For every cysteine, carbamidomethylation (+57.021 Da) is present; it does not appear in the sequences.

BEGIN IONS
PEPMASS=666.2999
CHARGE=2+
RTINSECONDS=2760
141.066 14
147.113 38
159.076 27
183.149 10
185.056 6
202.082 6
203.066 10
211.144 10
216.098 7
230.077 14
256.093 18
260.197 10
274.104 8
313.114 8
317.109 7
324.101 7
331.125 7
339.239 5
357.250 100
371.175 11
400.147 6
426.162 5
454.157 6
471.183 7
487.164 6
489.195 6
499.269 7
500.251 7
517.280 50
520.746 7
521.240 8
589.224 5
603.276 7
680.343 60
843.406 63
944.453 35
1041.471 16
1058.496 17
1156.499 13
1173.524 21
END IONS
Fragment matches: 141.066 (b2-H2O) | 147.113 (y1) | 159.076 (b2) | 183.149 (int(PL-CO)) | 185.056 (int(SD-H2O)) | 202.082 (int(DN-CO)) | 203.066 (int(SD)) | 211.144 (int(PL)) | 216.098 (int(NT)) | 230.077 (int(DN)) | 256.093 (b3-H2O) | 260.197 (y2) | 274.104 (b3) | 313.114 (int(DNT-H2O)) | 317.109 (int(SDN)) | 324.101 (int(YC)) | 331.125 (int(DNT)) | 339.239 (y3-H2O) | 357.250 (y3) | 371.175 (int(CPL)) | 471.183 (b5-H2O) | 487.164 (int(YYC)) | 489.195 (b5) | 499.269 (y4-H2O) | 500.251 (y4-NH3) | 517.280 (y4) | 520.746 (y8-H2O++) | 521.240 (y8-NH3++) | 680.343 (y5) | 843.406 (y6) | 944.453 (y7) | 1041.471 (y8-NH3) | 1058.496 (y8) | 1156.499 (y9-NH3) | 1173.524 (y9)
ID: ASDNTYYCPLK (0.99)
Chemical formula: C58H86N14O20S | Calculated monoisotopic mass: 1330.5864 Da | Intensity explained: 96% | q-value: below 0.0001 | Order not fixed by the main ion series: A1-S2

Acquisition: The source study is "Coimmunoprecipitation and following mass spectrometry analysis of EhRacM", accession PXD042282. The sample material stems from Entamoeba histolytica HM-1:IMSS. Sample conditions: strain: HM-1:IMSS; material: trophozoites; genotype: HA-EhRacM overexpression; treatment: DSP crosslinking; medium: BIS medium; extract: anti-HA co-immunoprecipitation eluate. Digestion protease: trypsin. Run on Orbitrap Fusion Lumos.